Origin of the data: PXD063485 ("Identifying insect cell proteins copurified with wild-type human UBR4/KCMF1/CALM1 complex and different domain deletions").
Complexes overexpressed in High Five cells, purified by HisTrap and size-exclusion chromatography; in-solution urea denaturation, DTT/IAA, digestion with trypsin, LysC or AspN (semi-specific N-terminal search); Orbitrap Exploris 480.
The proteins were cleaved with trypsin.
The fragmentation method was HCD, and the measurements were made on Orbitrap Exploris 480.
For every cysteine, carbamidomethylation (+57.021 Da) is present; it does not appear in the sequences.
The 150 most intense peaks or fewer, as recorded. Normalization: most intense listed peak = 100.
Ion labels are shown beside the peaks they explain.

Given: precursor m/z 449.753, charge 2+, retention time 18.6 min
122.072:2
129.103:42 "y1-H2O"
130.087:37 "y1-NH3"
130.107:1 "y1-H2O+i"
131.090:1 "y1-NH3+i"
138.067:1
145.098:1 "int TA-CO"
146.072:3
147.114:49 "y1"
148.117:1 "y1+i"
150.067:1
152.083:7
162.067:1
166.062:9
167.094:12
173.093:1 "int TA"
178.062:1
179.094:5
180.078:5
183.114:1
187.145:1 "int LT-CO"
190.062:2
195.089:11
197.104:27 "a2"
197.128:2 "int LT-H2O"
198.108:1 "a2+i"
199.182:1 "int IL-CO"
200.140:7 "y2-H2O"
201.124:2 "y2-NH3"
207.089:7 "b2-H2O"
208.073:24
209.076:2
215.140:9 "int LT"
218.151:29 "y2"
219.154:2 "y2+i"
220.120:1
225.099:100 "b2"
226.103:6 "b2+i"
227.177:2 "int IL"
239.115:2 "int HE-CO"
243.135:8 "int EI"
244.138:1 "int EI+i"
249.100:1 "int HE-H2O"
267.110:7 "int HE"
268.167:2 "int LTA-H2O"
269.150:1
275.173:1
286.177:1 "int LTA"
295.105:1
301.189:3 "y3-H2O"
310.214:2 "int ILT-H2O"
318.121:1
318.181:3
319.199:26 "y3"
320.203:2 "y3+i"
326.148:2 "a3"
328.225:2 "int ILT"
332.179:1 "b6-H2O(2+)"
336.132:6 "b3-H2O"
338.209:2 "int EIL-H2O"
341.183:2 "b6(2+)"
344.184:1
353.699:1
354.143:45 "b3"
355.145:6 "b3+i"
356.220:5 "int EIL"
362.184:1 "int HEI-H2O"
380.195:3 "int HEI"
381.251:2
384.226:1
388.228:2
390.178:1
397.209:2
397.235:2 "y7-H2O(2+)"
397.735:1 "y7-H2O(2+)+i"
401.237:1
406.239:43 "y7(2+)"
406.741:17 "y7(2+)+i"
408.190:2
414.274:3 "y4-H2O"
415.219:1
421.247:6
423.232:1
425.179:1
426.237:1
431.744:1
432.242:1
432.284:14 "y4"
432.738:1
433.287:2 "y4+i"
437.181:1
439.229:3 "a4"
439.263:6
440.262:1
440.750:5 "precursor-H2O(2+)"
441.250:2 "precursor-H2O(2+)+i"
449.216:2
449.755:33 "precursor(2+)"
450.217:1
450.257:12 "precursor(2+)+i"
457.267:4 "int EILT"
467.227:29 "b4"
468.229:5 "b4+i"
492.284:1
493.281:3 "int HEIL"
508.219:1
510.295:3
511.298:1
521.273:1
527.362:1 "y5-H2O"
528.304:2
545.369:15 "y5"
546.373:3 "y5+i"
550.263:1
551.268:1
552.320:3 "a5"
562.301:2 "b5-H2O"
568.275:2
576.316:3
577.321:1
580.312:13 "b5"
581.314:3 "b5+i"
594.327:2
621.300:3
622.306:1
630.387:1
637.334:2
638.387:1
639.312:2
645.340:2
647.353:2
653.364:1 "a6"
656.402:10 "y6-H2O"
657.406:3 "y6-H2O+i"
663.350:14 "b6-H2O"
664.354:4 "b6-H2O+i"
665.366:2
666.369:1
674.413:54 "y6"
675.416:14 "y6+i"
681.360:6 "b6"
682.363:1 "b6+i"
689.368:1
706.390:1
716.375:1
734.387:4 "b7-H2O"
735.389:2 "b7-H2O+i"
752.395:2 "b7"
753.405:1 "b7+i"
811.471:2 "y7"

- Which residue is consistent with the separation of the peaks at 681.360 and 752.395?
  The residue matching the gap of 71.035 is alanine (A), residue mass 71.037.

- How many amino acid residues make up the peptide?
  The peptide is 8 residues long.

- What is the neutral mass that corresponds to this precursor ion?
  897.491 Da; that is (m/z − 1.00728) times 2.

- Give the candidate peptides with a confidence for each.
  SHEILTAK 99%

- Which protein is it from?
  Ankyrin repeat domain-containing protein 17 isoform X1 (LOC113496677, A0A7E5VUF2), residues 1038 to 1045.